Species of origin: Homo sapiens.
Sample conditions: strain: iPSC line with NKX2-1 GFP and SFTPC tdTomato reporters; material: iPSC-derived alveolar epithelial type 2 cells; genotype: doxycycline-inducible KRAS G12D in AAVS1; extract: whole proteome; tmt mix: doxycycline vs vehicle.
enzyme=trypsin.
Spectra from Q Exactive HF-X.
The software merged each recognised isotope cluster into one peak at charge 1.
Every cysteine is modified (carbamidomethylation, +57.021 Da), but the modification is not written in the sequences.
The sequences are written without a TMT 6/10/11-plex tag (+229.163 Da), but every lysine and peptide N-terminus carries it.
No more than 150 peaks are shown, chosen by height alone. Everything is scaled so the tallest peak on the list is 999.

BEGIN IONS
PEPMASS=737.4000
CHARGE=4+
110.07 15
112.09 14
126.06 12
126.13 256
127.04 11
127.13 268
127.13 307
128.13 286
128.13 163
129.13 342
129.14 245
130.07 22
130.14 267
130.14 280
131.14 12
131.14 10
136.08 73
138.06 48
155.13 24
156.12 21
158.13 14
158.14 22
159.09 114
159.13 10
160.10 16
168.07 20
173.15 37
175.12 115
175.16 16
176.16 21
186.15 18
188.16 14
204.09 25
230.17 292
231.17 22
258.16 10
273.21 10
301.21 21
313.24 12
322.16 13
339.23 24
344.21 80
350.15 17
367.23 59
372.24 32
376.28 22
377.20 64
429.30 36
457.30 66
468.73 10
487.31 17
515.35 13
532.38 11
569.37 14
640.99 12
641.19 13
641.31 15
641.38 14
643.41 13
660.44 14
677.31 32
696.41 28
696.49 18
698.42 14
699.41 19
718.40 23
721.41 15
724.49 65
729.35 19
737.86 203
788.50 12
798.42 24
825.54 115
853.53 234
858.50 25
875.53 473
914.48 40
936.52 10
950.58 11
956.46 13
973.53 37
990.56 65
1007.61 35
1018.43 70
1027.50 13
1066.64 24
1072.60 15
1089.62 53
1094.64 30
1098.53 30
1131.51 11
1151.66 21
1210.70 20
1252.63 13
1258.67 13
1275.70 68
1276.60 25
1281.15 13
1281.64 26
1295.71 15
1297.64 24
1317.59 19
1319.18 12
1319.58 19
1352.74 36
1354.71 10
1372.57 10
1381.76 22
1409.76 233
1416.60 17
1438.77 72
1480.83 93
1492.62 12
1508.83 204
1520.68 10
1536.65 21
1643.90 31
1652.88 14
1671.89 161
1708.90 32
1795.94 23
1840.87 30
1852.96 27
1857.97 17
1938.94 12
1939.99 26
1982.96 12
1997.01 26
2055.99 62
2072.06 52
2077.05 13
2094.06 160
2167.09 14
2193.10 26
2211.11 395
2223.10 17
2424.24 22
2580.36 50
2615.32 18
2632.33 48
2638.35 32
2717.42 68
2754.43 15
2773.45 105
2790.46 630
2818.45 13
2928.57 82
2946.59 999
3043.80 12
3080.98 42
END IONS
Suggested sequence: HKEPGSGSGGGVYWVDSQQKR, probability 99%
Mods: only the fixed ones
Molecular formula: C121[13C]12H207N34[15N]3O38
Theoretical neutral mass: 2945.5716 Da
Mass error: -0.3 ppm
Share of listed intensity explained: 68%
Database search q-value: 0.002
Taxon: Homo sapiens
Neutral mass: 2945.571 Da
Ion assignments:
prec: 2946.59
y5: 875.53
tag reporter: 129.13
tag reporter: 127.13
cleaved tag: 230.17
tag reporter: 128.13
tag reporter: 130.14
tag reporter: 127.13
tag reporter: 130.14
tag reporter: 126.13
tag reporter: 129.14
b3: 853.53
b11: 1409.76
b12: 1508.83
tag reporter: 128.13
b13: 1671.89
y18: 2094.06
y1: 175.12
a3: 825.54
immonium W: 159.09
a12: 1480.83
immonium Y: 136.08
y9: 1438.77
y8: 1275.70
y6: 990.56
b2: 724.49
b1: 367.23
y7: 1089.62
b16: 2072.06
y20: 2580.36
y6-NH3: 973.53
b10: 1352.74
b5: 1007.61
y13: 1708.90
a13: 1643.90
b6: 1094.64
y15: 1852.96
y17: 1997.01
y16: 1939.99
y5-NH3: 858.50
a6: 1066.64
a1: 339.23
y14: 1795.94
cleaved tag 13C: 231.17
a11: 1381.76
b7: 1151.66
a2: 696.49
internal YW: 350.15
internal KE: 487.31
y19: 2223.10
b14: 1857.97
immonium W 13C: 160.10
y7-NH3: 1072.60
immonium H: 110.07
b9: 1295.71
y3: 660.44
immonium R-NH3: 112.09
internal KEPG: 641.38
internal YW-CO: 322.16
y2-NH3: 515.35
y8-NH3: 1258.67
y3-NH3: 643.41
y18-NH3: 2077.05
y4: 788.50
tag reporter: 131.14
b4: 950.58
y2: 532.38
tag reporter: 131.14